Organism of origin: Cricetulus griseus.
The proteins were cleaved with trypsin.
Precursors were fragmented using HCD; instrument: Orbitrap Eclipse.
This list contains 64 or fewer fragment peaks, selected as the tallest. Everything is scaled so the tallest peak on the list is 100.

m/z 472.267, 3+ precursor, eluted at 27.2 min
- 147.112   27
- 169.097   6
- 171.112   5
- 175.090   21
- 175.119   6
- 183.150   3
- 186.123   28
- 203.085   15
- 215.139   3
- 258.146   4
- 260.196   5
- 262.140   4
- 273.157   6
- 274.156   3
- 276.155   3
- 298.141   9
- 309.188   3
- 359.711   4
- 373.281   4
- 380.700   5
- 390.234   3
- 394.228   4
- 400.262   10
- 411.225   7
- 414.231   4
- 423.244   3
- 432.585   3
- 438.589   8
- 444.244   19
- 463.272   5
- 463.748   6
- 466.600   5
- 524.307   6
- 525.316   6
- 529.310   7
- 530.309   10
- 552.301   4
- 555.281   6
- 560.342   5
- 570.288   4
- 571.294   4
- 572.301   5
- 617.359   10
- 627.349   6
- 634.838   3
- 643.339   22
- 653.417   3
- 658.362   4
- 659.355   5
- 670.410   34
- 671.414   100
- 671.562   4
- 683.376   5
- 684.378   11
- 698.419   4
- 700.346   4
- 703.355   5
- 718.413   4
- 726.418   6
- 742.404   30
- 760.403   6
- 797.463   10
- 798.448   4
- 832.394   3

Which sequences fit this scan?
TPIKDAATGAVKDK, 0.99

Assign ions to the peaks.
147.112 -> y1; 617.359 -> y6; 463.748 -> b10++; 171.112 -> a2; 560.342 -> y5; 466.600 -> precursor-NH3+++; 718.413 -> y7; 552.301 -> y11++; 359.711 -> y7++; 798.448 -> b8; 262.140 -> y2; 309.188 -> y6++; 390.234 -> y3; 634.838 -> b13++
Looks chimeric with: SGKPAELLK, 2+, precursor 471.78. Ions: 260.196 -> y2; 273.157 -> b3; 373.281 -> y3; 570.288 -> b6; 670.410 -> y6; 683.376 -> b7